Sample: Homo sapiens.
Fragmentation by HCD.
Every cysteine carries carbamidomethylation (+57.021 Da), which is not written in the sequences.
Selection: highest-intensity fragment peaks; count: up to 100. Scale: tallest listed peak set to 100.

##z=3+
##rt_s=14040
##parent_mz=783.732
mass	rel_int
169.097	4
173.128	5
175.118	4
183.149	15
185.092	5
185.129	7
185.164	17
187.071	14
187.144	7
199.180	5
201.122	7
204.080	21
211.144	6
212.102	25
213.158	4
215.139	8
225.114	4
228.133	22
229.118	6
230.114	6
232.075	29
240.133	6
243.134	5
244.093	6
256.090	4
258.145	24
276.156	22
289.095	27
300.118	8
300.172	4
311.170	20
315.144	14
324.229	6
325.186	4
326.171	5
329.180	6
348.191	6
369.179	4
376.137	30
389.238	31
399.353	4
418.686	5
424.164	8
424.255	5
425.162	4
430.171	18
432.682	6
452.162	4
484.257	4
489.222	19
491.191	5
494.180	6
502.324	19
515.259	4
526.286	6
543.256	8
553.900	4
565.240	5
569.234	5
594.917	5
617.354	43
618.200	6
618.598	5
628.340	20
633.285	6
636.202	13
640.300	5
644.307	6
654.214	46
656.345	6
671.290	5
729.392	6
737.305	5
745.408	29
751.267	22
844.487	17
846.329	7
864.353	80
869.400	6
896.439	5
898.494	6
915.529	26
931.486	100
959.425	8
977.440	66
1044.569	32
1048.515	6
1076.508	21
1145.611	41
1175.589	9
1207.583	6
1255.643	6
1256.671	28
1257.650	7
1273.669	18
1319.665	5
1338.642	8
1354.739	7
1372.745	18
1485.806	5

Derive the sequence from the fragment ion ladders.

Precursor neutral mass is 2348.174 Da (m/z 783.732, charge state 3+).

The y series goes from the C-terminus, and its starting value is water plus a proton (19.018):
y2 276.156: +257.138 = a gap, perhaps E + K, or R + T
y3 389.238: +113.082 = L/I
y4 502.324: +113.086 = L/I
y5 617.354: +115.030 = D
y6 745.408: +128.054 = Q
y7 931.486: +186.078 = W
y8 1044.569: +113.083 = L/I
y9 1145.611: +101.042 = T
y10 1273.669: +128.058 = Q
y11 1372.745: +99.076 = V
How far from the last y ion to MH+? 976.44 = a gap (residues unknown)

Starting from a proton (1.007), the b series reads from the N-terminus:
b2 232.075: +231.068 = a gap, perhaps A + C(+57.02)
b3 289.095: +57.020 = G
b4 452.162: +163.067 = Y
b6 654.214: +202.052 = a gap, perhaps D + S
b7 751.267: +97.053 = P
b8 864.353: +113.086 = L/I
b9 977.440: +113.087 = L/I
b10 1076.508: +99.068 = V

From these steps alone: (231.068 Da)GY(202.052 Da)PLLVQTLWQDLL(257.138 Da). Any L could be I.

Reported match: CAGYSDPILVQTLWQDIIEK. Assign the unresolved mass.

The gap of 231.068 is C(cam)A, calculated 231.068.
The gap of 202.052 is SD, calculated 202.059.
The gap of 257.138 is EK, calculated 257.138.
Total: 2348.172 Da calculated, 2348.174 Da from the precursor.

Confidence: 99%
Assigned peaks: {"183.149": "internal PI-CO", "185.164": "internal LV-CO", "187.144": "internal TL-CO", "201.122": "internal DI-CO", "204.080": "a(2)", "211.144": "internal PI", "212.102": "internal QT-H2O", "213.158": "internal LV", "215.139": "internal TL", "228.133": "internal VQ", "229.118": "internal DI", "230.114": "internal QT", "232.075": "b(2)", "243.134": "internal IE", "244.093": "internal QD", "258.145": "y(2)-H2O", "276.156": "y(2)", "289.095": "b(3)", "300.118": "internal SDP", "300.172": "y(5)-H2O²⁺", "311.170": "internal VQT-H2O", "315.144": "internal WQ", "324.229": "internal PIL", "326.171": "internal DPI", "329.180": "internal VQT", "389.238": "y(3)", "424.164": "a(4)", "430.171": "internal WQD", "452.162": "b(4)", "502.324": "y(4)", "543.256": "internal LWQD", "617.354": "y(5)", "628.340": "y(10)-H2O²⁺", "636.202": "b(6)-H2O", "654.214": "b(6)", "745.408": "y(6)", "751.267": "b(7)", "846.329": "b(8)-H2O", "864.353": "b(8)", "931.486": "y(7)", "959.425": "b(9)-H2O", "977.440": "b(9)", "1044.569": "y(8)", "1048.515": "a(10)", "1076.508": "b(10)", "1145.611": "y(9)", "1255.643": "y(10)-H2O", "1256.671": "y(10)-NH3", "1273.669": "y(10)", "1354.739": "y(11)-H2O", "1372.745": "y(11)", "1485.806": "y(12)"}